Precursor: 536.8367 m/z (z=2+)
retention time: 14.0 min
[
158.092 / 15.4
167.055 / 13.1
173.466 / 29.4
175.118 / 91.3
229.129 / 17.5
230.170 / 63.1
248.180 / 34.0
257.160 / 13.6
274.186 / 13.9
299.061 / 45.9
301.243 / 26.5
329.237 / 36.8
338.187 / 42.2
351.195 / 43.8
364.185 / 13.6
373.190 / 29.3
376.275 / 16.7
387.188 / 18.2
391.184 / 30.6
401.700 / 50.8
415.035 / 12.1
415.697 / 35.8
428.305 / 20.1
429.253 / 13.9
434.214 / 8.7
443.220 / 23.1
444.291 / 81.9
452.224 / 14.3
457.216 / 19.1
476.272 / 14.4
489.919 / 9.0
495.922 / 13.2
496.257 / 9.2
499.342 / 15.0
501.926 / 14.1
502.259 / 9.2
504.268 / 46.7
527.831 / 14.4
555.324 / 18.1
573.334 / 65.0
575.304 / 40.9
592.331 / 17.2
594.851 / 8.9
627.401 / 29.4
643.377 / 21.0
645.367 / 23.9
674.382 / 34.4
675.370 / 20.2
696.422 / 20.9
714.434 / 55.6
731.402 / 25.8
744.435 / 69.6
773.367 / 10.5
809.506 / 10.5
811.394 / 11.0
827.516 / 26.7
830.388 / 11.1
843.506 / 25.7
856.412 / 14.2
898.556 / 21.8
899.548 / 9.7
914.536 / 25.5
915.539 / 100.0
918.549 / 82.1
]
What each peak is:
158.092 → y(1)-NH3
175.118 → y(1)
229.129 → y(2)-NH3
230.170 → whole tag
301.243 → a(1)
329.237 → b(1)
428.305 → b(2)
499.342 → b(3)
527.831 → parent-H2O^2
627.401 → b(4)
645.367 → y(6)
696.422 → b(5)-H2O
714.434 → b(5)
744.435 → y(7)
809.506 → b(6)-H2O
827.516 → b(6)
898.556 → b(7)
Ranked matches:
- (+229.16)-VVAQSLAR	very high, 99%
PTMs: a TMT 6/10/11-plex tag on the N-terminus | Chemical formula: C44[13C]4H86N13[15N]O13 | Calculated monoisotopic mass: 1071.6603 Da | Precursor error: -1.4 ppm | Share of listed intensity explained: 31% | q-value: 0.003 | Organism: Chaetomium thermophilum | Order not fixed by the main ion series: none

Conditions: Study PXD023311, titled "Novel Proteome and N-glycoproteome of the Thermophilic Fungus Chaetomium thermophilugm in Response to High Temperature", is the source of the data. This sample is of Thermochaetoides thermophila origin. Conditions of this sample: strain: CGMCC 3.17990; material: mycelium; medium: CCM medium; time: 3 days growth; temperature: 30, 50 and 55 °C mixed in one TMT set; fraction: 9. Enzymatic digestion was performed using trypsin. Which instrument and fragmentation? Q Exactive Plus and HCD.